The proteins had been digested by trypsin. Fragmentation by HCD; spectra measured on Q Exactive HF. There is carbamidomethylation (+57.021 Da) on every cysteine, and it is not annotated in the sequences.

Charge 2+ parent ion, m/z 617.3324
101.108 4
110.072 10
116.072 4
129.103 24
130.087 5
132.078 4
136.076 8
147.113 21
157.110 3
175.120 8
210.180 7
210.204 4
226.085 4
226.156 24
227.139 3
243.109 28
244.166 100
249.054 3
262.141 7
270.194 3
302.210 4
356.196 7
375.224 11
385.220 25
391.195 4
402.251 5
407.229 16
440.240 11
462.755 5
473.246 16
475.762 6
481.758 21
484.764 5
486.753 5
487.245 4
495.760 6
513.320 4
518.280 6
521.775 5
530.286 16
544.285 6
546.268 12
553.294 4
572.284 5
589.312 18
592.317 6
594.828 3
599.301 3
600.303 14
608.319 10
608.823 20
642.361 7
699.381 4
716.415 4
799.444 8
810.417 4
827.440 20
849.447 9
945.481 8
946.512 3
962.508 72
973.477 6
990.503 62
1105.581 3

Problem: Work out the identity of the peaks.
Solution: {"147.11": "y1", "244.17": "y2", "407.23": "y3", "592.32": "y5", "849.45": "y7", "270.19": "b2", "385.22": "b3", "513.32": "b4", "642.36": "b5", "699.38": "b6", "827.44": "b7", "990.50": "b8", "495.76": "b8++", "544.29": "b9++", "129.10": "y1-H2O", "130.09": "y1-NH3", "226.16": "y2-H2O", "227.14": "y2-NH3", "530.29": "y9-H2O++", "810.42": "b7-NH3", "973.48": "b8-NH3", "486.75": "b8-H2O++", "487.25": "b8-NH3++", "799.44": "a7", "962.51": "a8", "608.82": "p-NH3++", "101.11": "immonium K", "136.08": "immonium Y"}

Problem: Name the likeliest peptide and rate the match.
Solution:
#1 RLDKEGQYPK [0.99]

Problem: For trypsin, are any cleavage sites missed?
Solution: Yes, 2; the enzyme did not cut after R1 and K4.